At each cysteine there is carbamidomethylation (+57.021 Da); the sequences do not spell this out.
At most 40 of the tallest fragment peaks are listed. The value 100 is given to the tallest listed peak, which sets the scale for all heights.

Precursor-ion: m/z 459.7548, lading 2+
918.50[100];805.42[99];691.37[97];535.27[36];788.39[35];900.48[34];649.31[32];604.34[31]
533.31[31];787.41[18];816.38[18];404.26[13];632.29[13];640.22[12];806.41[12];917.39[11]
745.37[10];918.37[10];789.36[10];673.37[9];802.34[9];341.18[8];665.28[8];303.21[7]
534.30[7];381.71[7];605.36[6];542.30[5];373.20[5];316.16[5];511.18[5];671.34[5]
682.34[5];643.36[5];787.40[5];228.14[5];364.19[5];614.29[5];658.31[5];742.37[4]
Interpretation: LNSAETKR
Est. probability: 0.99
Modifications: none; Intensity explained: 60%; Backbone bonds with an ion: 6 of 7; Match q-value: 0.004
Explained peaks:
228.14	b2
303.21	y2
364.19	b7-NH3++
404.26	y3
533.31	y4
604.34	y5
673.37	y6-H2O
691.37	y6
787.41	y7-H2O
788.39	y7-NH3
805.42	y7
918.50	p

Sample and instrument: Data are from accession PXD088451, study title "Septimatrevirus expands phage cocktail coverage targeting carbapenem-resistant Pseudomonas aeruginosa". Proteins extracted in SDT buffer at 95°C, FASP digestion with trypsin, peptides extracted with formic acid/acetonitrile into PEG-preloaded vials; nanoLC (RSLC, 2-column, 108 min) DDA on timsTOF HT. The protease here was trypsin. Instrument for these spectra: timsTOF HT.